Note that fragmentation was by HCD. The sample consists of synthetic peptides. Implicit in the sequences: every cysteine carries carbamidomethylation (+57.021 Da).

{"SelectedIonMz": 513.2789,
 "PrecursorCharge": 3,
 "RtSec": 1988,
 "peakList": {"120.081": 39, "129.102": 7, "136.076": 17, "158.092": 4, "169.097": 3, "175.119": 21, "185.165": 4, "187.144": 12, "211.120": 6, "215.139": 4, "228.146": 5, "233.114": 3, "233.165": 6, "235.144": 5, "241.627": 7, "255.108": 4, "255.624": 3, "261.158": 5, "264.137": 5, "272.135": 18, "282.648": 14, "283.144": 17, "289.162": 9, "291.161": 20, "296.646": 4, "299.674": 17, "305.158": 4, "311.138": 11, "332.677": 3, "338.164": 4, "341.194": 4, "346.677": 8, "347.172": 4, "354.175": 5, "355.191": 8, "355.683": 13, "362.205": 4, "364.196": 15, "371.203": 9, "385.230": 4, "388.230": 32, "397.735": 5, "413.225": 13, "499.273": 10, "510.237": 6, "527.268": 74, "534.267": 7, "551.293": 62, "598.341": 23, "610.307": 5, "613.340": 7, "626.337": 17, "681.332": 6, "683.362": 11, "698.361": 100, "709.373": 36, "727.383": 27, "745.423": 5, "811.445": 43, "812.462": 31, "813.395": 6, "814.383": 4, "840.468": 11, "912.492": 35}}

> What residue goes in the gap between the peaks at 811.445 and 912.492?
The step is 101.047; threonine (T) has residue mass 101.048 and matches it.

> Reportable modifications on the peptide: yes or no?
No reportable modification.

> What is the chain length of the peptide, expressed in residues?
The peptide has 13 residues.

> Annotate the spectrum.
175.12: y1; 289.16: y2; 388.23: y3; 551.29: y4; 698.36: y5; 811.45: y6; 912.49: y7; 228.15: b2; 413.23: b4; 527.27: b5; 264.14: b5²⁺; 626.34: b6; 727.38: b7; 364.20: b7²⁺; 840.47: b8; 158.09: y1-NH3; 272.14: y2-NH3; 371.20: y3-NH3; 534.27: y4-NH3; 681.33: y5-NH3; 211.12: b2-NH3; 510.24: b5-NH3; 255.62: b5-NH3²⁺; 305.16: b6-NH3²⁺; 709.37: b7-H2O; 355.19: b7-H2O²⁺; 355.68: b7-NH3²⁺; 385.23: a4; 499.27: a5; 598.34: a6; 187.14: internal-TI-CO; 215.14: internal-TI; 233.17: internal-IF-CO; 261.16: internal-IF; 283.14: internal-FY-CO; 311.14: internal-FY; 362.21: internal-TIF; 120.08: imm. F; 136.08: imm. Y

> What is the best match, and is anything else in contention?
1. ARGQNVTIFYVNR 0.99

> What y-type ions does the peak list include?
y1, y2, y3, y4, y5, y6 and y7.

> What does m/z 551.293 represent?
Peak at m/z 551.293, assigned y4: the last 4 residues (YVNR), charge 1+.

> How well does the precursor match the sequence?
Compared with the calculated m/z (513.2793), the error amounts to -0.8 ppm.

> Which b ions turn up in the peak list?
b2, b4, b5, b6, b7 and b8.